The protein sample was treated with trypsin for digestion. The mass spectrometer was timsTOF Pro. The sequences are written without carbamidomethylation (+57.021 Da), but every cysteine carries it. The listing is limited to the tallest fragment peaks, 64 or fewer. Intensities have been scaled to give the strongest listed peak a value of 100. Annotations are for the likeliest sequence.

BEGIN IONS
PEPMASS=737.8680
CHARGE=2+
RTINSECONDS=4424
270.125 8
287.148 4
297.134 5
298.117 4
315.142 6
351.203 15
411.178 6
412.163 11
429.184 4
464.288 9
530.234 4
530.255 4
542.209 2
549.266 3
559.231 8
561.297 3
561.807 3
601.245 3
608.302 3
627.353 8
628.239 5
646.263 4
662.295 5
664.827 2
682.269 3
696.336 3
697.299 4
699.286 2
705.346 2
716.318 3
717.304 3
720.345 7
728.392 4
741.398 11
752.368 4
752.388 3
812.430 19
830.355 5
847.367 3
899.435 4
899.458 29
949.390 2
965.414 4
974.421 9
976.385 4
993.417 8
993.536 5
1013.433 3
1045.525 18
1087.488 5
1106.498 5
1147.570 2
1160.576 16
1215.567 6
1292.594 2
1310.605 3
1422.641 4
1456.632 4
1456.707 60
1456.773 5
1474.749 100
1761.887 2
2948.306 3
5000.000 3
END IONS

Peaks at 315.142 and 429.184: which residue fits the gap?
The difference is 114.042, which corresponds to asparagine (N), residue mass 114.043.

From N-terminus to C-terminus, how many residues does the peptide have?
Length: 12 residues.

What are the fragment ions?
  287.148 a2
  297.134 b2-H2O
  298.117 b2-NH3
  315.142 b2
  351.203 y3
  411.178 b3-H2O
  412.163 b3-NH3
  429.184 b3
  464.288 y4
  559.231 b4-NH3
  627.353 y5
  646.263 b5-NH3
  664.827 y11-H2O++
  716.318 b6-H2O
  717.304 b6-NH3
  741.398 y6
  812.430 y7
  830.355 b7-H2O
  899.458 y8
  993.417 b8-H2O
  1106.498 b9-H2O
  1160.576 y10
  1310.605 b11-H2O

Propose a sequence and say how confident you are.
QWNFSANYIFGK, 0.90

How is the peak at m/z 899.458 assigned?
Identity of m/z 899.458: y8 - the last 8 residues (SANYIFGK), charge 1+.

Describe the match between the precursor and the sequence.
The computed m/z is 737.8593; the error is therefore +11.8 ppm.

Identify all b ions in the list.
b2 and b3.